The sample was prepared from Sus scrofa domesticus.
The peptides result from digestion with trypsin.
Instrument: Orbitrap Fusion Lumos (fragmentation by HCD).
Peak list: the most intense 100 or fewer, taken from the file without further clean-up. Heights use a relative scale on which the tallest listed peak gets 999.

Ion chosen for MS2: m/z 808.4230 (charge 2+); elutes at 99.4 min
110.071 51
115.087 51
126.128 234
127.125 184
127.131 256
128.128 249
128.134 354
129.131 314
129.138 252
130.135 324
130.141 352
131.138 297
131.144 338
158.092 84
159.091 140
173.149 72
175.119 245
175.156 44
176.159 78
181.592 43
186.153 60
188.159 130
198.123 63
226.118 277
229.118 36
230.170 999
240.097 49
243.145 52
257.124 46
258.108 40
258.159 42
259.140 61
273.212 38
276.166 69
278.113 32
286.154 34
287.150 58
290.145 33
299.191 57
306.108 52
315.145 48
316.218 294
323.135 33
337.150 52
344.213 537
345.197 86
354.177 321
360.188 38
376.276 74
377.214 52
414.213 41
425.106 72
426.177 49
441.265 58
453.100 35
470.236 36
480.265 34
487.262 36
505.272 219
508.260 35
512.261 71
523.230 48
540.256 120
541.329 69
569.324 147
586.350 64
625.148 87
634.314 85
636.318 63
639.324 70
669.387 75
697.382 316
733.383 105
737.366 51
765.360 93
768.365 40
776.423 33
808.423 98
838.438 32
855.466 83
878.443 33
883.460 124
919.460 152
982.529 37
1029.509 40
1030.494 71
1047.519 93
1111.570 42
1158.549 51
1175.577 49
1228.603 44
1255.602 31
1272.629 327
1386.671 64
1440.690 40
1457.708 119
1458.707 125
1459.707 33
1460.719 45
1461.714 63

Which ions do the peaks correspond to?
y1 at 175.12, y2 at 276.17, y3 at 377.21, y4 at 505.27, y5 at 634.31, y6 at 733.38, y7 at 919.46, y8 at 1047.52, y9 at 1175.58, y10 at 1272.63, b1 at 344.21, b2 at 441.27, b3 at 569.32, b4 at 697.38, b5 at 883.46, b6 at 982.53, b7 at 1111.57, y1-NH3 at 158.09, y2-NH3 at 259.14, y3-NH3 at 360.19, y4-H2O at 487.26, y8-H2O at 1029.51, y8-NH3 at 1030.49, y9-NH3 at 1158.55, y10-NH3 at 1255.60, a1 at 316.22, a3 at 541.33, a4 at 669.39, a5 at 855.47, parent^2 at 808.42, internal-PQ-CO at 198.12, internal-PQ at 226.12, internal-VE at 229.12, internal-EQ-H2O at 240.10, internal-QQ at 257.12, internal-EQ at 258.11, internal-WV-CO at 258.16, internal-WV at 286.15, internal-QW-CO at 287.15, internal-QW at 315.15, internal-PQQ at 354.18, internal-QWV at 414.21, internal-PQQW at 540.26, internal-PQQWV at 639.32, internal-PQQWVE at 768.37, immonium W at 159.09, cleaved tag at 230.17, reporter at 126.13, reporter at 127.13, reporter at 127.13, reporter at 128.13, reporter at 128.13, reporter at 129.13, reporter at 129.14, reporter at 130.14, reporter at 130.14, reporter at 131.14, reporter at 131.14

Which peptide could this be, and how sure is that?
[+229.1629]-NPQQWVEQTTR
Reliability: near certain

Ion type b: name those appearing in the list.
b1, b2, b3, b4, b5, b6 and b7.